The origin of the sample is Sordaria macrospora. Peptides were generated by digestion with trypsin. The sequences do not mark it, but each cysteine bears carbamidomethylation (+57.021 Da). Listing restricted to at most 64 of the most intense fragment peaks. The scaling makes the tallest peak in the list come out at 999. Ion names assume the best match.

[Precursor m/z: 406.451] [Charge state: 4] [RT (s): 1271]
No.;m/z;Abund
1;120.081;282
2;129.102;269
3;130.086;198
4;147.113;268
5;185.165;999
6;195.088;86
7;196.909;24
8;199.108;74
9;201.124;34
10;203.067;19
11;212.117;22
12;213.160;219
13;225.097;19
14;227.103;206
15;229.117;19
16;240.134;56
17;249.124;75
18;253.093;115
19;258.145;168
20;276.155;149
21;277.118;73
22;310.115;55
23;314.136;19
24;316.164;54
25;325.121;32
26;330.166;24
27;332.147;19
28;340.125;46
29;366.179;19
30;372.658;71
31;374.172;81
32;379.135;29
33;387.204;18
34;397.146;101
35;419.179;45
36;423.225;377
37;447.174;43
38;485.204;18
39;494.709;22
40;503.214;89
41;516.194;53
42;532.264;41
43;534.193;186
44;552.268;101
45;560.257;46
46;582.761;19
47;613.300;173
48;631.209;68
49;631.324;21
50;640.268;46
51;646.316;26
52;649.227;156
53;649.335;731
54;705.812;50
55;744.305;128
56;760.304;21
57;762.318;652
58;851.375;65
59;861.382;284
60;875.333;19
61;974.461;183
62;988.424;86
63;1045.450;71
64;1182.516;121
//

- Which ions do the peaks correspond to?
  147.113 [y1]; 276.155 [y2]; 423.225 [y3]; 212.117 [y3^2]; 552.268 [y4]; 851.375 [y7]; 988.424 [y8]; 1045.450 [y9]; 1182.516 [y10]; 705.812 [y12^2]; 213.160 [b2]; 258.145 [b7^3]; 974.461 [b9]; 129.102 [y1-18]; 130.086 [y1-17]; 316.164 [y5-18^2]; 582.761 [y10-18^2]; 640.268 [y11-18^2]; 185.165 [a2]; 195.088 [int HG]; 199.108 [int PE-28]; 201.124 [int ID-28]; 203.067 [int SD]; 225.097 [int HS]; 227.103 [int PE]; 229.117 [int ID]; 249.124 [int EF-28]; 253.093 [int DH]; 277.118 [int EF]; 310.115 [int DHG]; 332.147 [int HGH]; 340.125 [int HSD]; 366.179 [int IDH]; 374.172 [int PEF]; 397.146 [int GHSD]; 419.179 [int HGHS]; 447.174 [int DHGH]; 503.214 [int PEFE]; 120.081 [imm(F)]

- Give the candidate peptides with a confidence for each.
  LVIDHGHSDPEFEK
Confidence: confident, 99%

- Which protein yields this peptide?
  HAM1-like N-terminal domain-containing protein (SMACR_08338, A0A8S8ZQS4), residues 322 to 335.

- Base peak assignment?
  The peak at m/z 185.165 is a2: the first 2 residues (LV), charge 1+, minus CO.